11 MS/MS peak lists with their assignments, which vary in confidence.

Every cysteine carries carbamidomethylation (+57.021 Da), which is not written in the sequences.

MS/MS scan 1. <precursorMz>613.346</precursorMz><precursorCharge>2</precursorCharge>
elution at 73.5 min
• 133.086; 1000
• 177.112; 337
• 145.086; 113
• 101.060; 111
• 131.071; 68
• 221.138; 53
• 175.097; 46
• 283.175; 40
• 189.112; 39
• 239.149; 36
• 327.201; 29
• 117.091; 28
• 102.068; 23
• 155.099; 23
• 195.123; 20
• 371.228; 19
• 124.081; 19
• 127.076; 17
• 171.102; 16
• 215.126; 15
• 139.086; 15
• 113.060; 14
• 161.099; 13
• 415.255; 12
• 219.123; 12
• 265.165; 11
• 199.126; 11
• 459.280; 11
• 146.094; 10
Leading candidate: unknown

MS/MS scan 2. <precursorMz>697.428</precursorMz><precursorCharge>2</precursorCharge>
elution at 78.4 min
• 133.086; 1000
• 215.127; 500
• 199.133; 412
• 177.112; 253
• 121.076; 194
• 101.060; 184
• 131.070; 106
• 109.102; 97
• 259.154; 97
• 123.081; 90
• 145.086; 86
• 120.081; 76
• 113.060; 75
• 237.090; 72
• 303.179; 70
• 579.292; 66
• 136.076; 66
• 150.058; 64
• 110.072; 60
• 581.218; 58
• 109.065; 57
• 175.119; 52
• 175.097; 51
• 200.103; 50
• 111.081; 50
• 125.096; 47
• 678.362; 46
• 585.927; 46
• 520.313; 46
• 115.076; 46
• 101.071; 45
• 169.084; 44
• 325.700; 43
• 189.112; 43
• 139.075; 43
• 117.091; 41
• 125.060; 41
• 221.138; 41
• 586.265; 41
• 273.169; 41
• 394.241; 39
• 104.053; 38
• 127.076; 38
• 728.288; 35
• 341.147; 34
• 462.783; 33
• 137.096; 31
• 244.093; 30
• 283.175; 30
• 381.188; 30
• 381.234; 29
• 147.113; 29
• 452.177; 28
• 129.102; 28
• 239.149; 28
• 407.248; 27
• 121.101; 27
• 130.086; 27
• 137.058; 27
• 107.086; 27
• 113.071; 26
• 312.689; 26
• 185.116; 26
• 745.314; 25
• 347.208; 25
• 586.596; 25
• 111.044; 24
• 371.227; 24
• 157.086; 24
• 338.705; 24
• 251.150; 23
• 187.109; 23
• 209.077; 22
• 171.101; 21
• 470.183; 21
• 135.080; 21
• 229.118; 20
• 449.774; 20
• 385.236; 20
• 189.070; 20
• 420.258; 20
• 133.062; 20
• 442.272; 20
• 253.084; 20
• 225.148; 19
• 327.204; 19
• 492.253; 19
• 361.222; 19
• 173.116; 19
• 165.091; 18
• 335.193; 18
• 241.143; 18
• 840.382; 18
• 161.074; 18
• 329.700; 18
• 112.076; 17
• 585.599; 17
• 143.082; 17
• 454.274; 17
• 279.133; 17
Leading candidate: not identified

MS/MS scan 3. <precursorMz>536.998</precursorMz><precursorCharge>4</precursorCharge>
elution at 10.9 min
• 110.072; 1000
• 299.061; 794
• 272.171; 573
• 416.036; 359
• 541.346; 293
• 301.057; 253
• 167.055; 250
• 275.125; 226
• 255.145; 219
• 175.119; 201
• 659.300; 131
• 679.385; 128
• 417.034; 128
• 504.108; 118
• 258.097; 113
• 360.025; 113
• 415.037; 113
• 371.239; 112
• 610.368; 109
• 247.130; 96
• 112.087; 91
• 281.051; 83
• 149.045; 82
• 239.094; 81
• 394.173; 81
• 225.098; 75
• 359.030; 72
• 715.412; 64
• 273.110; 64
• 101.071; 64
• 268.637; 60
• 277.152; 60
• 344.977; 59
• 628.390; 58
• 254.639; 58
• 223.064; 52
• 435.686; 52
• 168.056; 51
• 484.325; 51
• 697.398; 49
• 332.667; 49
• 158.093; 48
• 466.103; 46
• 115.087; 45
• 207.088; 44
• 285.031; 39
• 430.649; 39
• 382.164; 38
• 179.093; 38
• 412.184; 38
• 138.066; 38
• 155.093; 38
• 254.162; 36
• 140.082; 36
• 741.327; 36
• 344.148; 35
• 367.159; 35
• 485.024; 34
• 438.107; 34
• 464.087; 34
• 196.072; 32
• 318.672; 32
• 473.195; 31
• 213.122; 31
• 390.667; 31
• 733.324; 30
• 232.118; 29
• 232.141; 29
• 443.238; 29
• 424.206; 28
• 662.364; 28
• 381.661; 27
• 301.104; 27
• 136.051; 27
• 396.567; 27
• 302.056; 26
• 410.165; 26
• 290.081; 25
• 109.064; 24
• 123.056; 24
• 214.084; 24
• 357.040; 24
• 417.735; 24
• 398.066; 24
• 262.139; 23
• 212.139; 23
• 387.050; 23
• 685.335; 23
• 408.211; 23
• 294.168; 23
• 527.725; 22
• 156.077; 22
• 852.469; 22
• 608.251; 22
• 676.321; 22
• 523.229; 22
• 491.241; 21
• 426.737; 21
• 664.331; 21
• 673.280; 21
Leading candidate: no confident match

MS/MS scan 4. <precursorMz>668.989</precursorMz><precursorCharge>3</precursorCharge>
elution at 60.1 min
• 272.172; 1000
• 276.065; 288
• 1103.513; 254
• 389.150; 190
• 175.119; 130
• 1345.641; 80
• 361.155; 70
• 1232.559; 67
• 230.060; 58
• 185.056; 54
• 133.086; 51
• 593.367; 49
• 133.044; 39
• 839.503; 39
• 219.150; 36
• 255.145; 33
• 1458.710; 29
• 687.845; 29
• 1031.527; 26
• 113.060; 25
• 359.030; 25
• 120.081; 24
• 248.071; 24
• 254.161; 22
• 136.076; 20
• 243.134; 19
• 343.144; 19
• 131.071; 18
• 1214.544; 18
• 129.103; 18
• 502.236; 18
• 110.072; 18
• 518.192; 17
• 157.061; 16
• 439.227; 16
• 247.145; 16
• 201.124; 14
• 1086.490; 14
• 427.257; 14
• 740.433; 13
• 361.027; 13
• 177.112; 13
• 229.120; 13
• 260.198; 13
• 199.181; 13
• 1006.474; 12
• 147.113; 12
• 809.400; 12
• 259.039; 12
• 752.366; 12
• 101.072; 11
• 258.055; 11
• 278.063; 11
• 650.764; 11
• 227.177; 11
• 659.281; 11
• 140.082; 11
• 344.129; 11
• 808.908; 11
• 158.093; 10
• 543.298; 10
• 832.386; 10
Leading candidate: CDILEPGTLQGYDRDPR (very likely, 95%)
Elemental formula: C84H133N25O30S
Backbone bonds with an ion: 8 of 16
Residues whose order the peaks leave open: C1-D2, P6-L9, Q10-D13, R14-D15
Labelled peaks: [(175.119, "y1"), (272.172, "y2"), (543.298, "y4"), (1006.474, "y8"), (687.845, "y12++"), (752.366, "y13++"), (808.908, "y14++"), (276.065, "b2"), (389.150, "b3"), (502.236, "b4"), (158.093, "y1-NH3"), (254.161, "y2-H2O"), (255.145, "y2-NH3"), (258.055, "b2-H2O"), (133.044, "a1"), (248.071, "a2"), (361.155, "a3"), (199.181, "int IL-CO"), (201.124, "int DI-CO"), (227.177, "int IL"), (229.120, "int DI"), (243.134, "int LE"), (101.072, "Q immonium"), (136.076, "Y immonium")]

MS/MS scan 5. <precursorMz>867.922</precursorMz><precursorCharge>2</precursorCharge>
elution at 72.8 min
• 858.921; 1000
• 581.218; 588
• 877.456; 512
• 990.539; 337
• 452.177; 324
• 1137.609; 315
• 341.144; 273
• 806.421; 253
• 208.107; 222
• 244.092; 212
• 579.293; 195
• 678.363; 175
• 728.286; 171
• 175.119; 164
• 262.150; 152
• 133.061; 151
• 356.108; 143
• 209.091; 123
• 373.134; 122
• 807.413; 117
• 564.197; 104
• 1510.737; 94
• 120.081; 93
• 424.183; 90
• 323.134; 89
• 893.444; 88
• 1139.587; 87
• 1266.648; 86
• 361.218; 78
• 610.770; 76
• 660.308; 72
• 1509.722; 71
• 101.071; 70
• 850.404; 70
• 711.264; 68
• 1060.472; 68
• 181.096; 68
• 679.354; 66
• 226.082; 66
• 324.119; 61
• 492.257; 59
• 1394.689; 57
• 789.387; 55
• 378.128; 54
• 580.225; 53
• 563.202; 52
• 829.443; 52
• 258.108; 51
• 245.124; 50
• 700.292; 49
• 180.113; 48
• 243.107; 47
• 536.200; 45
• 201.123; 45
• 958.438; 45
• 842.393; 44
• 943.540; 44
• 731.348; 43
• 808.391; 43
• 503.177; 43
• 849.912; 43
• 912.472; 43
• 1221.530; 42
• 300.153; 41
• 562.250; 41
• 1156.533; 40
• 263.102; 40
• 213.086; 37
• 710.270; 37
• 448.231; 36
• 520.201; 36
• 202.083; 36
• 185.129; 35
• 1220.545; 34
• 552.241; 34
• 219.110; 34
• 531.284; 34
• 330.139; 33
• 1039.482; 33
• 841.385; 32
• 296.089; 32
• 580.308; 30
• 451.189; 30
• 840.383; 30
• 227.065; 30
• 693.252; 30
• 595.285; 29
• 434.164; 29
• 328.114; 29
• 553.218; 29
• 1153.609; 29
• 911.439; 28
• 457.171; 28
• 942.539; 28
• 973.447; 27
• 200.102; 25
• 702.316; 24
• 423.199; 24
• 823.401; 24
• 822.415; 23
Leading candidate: QPDQEFLAQVSMVSR (very likely, 90%)
Elemental formula: C74H119N21O25S
Backbone bonds with an ion: 13 of 14
Residues whose order the peaks leave open: Q1-P2
Labelled peaks: [(175.119, "y1"), (262.150, "y2"), (361.218, "y3"), (492.257, "y4"), (579.293, "y5"), (678.363, "y6"), (806.421, "y7"), (877.456, "y8"), (990.539, "y9"), (1137.609, "y10"), (1266.648, "y11"), (1394.689, "y12"), (1509.722, "y13"), (341.144, "b3"), (245.124, "y2-NH3"), (789.387, "y7-NH3"), (208.107, "b2-H2O"), (209.091, "b2-NH3"), (323.134, "b3-H2O"), (324.119, "b3-NH3"), (451.189, "b4-H2O"), (452.177, "b4-NH3"), (580.225, "b5-H2O"), (581.218, "b5-NH3"), (728.286, "b6-NH3"), (840.383, "b7-H2O"), (841.385, "b7-NH3"), (911.439, "b8-H2O"), (1039.482, "b9-H2O"), (101.071, "a1"), (858.921, "precursor-H2O++"), (185.129, "int LA"), (200.102, "int AQ"), (213.086, "int PD"), (244.092, "int DQ"), (258.108, "int QE"), (373.134, "int DQE"), (520.201, "int DQEF"), (120.081, "F immonium"), (1510.737, "y13 13C")]

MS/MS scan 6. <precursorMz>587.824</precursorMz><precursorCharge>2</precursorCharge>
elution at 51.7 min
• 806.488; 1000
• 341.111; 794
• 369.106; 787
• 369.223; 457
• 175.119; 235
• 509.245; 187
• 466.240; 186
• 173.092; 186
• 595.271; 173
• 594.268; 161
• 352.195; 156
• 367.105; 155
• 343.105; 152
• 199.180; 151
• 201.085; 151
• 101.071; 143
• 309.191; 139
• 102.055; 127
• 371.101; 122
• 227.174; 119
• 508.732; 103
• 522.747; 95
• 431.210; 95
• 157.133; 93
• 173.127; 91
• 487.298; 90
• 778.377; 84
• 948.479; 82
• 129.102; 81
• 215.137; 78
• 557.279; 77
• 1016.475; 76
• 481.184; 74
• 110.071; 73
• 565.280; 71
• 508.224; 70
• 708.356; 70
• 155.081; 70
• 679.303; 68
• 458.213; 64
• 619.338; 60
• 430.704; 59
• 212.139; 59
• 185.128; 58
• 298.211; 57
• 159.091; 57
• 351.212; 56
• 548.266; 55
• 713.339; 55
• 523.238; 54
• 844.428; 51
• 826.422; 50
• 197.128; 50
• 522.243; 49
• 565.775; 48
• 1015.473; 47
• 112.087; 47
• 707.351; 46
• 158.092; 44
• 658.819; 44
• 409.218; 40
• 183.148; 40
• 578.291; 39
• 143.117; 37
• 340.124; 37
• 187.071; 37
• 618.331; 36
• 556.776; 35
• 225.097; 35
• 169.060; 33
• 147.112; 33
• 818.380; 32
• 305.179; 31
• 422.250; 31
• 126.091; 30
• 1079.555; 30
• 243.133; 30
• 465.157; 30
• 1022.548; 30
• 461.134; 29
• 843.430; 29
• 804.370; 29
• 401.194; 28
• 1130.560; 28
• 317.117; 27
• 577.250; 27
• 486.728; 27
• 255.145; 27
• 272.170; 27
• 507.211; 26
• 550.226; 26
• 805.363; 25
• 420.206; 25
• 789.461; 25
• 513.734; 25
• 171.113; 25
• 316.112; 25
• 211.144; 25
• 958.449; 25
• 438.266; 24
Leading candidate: LIAVVMGADSAK (likely, 80%)
Labelled peaks: [(147.112, "y1"), (305.179, "y3"), (420.206, "y4"), (548.266, "y6"), (679.303, "y7"), (778.377, "y8"), (948.479, "y10"), (227.174, "b2"), (298.211, "b3"), (129.102, "y1-H2O"), (430.704, "y9-NH3++"), (199.180, "a2")]

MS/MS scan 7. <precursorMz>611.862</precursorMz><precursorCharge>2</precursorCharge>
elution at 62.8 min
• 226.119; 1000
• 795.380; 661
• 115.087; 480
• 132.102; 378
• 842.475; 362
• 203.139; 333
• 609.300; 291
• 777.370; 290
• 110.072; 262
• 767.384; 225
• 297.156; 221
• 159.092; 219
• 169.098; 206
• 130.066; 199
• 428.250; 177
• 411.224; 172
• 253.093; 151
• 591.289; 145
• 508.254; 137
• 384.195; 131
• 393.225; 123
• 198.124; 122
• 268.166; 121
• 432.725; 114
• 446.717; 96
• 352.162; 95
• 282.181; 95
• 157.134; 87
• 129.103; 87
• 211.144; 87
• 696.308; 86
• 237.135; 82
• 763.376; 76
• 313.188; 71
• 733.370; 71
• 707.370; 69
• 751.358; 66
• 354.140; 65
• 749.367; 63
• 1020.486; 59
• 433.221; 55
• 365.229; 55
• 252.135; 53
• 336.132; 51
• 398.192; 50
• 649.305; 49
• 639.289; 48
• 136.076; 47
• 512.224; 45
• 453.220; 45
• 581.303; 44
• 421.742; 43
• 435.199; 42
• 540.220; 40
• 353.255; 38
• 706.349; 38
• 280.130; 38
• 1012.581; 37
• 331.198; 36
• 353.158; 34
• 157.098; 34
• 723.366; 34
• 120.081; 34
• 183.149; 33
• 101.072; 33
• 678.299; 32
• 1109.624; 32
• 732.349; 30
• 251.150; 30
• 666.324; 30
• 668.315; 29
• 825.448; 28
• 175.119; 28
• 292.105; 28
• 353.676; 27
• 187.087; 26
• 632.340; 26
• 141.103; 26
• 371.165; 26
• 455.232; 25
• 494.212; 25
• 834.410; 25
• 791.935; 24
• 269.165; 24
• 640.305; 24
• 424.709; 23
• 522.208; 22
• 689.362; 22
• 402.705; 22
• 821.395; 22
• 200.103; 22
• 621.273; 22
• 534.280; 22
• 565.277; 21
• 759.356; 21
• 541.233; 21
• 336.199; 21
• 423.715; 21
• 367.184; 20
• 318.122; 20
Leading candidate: IPAVPLTELNR (toss-up, 55%)
Labelled peaks: [(175.119, "y1"), (632.340, "y5"), (842.475, "y7"), (421.742, "y7++"), (1012.581, "y9"), (1109.624, "y10"), (211.144, "b2"), (282.181, "b3"), (825.448, "y7-NH3"), (183.149, "a2")]

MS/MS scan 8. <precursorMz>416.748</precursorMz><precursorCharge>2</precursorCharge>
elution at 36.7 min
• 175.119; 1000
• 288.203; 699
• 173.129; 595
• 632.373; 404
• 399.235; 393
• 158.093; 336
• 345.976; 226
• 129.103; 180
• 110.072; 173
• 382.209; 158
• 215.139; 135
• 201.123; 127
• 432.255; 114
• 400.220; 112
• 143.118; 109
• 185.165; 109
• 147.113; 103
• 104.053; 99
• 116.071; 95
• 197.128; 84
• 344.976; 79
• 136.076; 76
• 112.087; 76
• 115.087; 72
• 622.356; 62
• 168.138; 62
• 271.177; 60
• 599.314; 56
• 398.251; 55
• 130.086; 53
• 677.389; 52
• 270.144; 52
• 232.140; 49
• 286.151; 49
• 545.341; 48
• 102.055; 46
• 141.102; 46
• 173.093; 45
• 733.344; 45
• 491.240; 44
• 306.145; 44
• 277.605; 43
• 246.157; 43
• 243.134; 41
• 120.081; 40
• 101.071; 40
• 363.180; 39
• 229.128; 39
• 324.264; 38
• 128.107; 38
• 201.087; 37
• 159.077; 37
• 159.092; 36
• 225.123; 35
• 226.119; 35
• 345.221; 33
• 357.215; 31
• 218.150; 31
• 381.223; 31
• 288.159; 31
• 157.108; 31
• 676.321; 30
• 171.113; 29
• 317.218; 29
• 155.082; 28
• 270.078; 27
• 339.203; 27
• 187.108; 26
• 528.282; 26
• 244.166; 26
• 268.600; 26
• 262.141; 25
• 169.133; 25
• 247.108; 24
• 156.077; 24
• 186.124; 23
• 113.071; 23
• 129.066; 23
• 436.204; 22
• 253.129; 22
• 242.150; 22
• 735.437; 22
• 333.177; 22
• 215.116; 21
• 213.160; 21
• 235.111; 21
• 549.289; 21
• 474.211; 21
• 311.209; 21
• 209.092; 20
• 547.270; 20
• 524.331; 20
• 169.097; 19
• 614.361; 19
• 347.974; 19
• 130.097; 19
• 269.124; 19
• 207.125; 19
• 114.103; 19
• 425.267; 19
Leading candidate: SISISVAR (very likely, 85%)
Elemental formula: C35H65N11O12
Backbone bonds with an ion: 6 of 7
Protein match: Keratin, type II cytoskeletal 1 (KRT1, P04264)
Location: 75-82
Residues whose order the peaks leave open: S1-I2
Labelled peaks: [(175.119, "y1"), (246.157, "y2"), (345.221, "y3"), (432.255, "y4"), (545.341, "y5"), (632.373, "y6"), (201.123, "b2"), (288.159, "b3"), (157.108, "y1-H2O"), (158.093, "y1-NH3"), (229.128, "y2-NH3"), (614.361, "y6-H2O"), (270.144, "b3-H2O"), (173.129, "a2"), (112.087, "R-NH3 immonium")]

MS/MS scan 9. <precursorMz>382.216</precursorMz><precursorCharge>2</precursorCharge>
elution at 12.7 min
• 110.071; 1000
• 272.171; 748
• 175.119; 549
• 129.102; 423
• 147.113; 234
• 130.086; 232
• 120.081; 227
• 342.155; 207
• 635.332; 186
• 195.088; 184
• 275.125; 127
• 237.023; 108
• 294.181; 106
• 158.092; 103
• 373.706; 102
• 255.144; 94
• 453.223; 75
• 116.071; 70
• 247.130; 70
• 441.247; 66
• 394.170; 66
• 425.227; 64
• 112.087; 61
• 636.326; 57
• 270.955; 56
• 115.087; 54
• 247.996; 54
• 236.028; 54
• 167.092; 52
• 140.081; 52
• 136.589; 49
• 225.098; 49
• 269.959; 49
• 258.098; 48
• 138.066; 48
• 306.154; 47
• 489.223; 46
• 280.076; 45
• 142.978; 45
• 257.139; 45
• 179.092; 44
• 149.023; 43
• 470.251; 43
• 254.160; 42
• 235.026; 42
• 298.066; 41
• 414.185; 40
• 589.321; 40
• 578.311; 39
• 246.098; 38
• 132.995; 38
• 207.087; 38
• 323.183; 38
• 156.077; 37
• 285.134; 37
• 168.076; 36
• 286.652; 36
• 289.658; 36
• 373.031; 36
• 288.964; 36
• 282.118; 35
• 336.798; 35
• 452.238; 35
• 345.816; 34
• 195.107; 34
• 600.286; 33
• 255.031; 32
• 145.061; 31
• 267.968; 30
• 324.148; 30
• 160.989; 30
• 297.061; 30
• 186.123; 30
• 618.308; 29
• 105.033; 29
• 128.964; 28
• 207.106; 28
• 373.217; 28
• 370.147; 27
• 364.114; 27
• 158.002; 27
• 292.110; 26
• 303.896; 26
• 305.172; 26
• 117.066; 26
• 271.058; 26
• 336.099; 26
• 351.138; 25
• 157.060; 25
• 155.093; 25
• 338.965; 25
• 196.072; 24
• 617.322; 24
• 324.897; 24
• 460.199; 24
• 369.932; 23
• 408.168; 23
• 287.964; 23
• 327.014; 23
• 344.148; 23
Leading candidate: no peptide assigned

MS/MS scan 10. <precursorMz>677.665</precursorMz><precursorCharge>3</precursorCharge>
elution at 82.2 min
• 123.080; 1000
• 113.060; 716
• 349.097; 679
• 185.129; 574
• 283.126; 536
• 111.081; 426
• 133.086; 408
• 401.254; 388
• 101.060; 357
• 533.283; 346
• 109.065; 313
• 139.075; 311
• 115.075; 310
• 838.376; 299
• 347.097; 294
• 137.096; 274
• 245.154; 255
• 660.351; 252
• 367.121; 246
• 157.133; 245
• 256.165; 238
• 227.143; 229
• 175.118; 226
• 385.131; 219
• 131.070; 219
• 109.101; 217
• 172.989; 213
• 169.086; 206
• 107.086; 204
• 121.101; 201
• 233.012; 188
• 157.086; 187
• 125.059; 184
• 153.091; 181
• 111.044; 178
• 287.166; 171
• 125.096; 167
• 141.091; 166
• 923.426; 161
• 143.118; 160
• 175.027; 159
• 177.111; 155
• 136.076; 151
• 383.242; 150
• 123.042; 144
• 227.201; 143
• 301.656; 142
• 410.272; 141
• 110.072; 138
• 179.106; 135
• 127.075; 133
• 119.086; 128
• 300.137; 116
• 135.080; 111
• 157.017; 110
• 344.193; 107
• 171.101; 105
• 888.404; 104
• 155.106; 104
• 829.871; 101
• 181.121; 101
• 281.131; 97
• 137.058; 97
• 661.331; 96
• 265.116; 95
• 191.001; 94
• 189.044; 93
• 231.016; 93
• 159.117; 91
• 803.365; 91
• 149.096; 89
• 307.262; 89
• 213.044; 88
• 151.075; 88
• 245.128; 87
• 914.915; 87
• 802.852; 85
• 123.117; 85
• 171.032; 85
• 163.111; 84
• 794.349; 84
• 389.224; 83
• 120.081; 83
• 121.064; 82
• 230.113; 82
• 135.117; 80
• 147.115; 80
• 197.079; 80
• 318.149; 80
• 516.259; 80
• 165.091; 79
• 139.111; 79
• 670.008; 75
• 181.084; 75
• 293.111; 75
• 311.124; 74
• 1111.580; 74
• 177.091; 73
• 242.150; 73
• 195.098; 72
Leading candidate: no confident match

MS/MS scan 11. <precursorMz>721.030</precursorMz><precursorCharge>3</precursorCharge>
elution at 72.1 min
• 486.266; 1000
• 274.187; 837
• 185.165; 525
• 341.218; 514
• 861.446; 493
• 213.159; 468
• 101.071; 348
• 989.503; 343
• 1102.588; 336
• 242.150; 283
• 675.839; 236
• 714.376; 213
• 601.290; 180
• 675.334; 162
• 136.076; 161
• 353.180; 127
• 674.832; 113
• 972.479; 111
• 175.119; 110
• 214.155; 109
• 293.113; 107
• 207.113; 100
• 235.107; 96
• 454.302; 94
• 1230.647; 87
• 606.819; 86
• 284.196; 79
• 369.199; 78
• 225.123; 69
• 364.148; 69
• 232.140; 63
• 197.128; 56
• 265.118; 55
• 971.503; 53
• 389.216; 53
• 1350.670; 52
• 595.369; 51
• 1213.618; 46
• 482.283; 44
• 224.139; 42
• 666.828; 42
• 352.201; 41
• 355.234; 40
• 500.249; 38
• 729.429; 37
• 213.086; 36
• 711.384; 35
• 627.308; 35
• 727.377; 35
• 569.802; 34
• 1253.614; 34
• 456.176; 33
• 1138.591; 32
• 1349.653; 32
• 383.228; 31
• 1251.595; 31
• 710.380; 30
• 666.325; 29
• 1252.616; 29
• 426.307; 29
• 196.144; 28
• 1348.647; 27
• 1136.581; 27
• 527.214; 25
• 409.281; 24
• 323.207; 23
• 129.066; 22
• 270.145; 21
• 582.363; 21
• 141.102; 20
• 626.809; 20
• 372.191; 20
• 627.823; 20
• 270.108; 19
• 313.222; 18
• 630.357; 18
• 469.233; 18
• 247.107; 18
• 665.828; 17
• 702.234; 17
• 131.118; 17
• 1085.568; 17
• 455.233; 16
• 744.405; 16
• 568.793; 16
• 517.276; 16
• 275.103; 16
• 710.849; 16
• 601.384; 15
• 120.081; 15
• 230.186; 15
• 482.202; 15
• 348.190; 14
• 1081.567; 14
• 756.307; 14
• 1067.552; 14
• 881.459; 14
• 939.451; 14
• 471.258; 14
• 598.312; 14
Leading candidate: no reliable match

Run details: Protein digestion was performed with trypsin. Mass spectrometer Q Exactive HF, fragmentation HCD.